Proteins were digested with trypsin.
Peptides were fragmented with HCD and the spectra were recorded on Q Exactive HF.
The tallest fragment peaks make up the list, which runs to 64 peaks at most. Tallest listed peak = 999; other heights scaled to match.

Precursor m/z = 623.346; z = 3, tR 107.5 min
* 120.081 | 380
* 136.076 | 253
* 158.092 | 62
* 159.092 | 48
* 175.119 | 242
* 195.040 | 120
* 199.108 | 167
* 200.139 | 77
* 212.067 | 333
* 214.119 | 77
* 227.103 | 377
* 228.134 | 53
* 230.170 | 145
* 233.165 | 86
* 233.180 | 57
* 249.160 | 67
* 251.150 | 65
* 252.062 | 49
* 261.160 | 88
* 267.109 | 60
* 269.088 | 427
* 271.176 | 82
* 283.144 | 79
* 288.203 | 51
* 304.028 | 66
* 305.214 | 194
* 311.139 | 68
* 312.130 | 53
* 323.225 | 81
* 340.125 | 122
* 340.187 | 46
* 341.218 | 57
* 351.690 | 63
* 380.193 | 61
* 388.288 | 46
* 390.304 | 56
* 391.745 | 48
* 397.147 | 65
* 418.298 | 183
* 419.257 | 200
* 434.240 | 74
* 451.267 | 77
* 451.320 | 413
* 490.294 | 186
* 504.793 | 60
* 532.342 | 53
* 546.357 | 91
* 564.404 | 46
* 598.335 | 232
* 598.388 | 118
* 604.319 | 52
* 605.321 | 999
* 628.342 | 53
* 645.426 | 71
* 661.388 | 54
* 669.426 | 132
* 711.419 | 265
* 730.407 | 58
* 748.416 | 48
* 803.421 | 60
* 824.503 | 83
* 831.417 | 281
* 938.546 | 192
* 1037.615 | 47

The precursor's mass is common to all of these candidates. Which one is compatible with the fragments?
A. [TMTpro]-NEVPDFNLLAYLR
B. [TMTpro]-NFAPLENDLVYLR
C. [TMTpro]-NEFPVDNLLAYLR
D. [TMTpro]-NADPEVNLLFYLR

The answer is D. Matched b and y ion counts: 4 for A, 4 for B, 4 for C and 12 for D.

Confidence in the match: 99%
Matched peaks:
y1	175.119
y2	288.203
y3	451.267
y4	598.335
y5	711.419
y6	824.503
y7	938.546
y8	1037.615
b1	419.257
b2	490.294
b3	605.321
b5	831.417
y1-NH3	158.092
y2-NH3	271.176
y3-NH3	434.240
a5	803.421
int. PE-CO	199.108
int. NL-CO	200.139
int. VN	214.119
int. PE	227.103
int. NL	228.134
int. LF-CO	233.165
int. LF	261.160
int. FY-CO	283.144
int. FY	311.139
int. NLL	341.218
imm(F)	120.081
imm(Y)	136.076
whole tag	305.214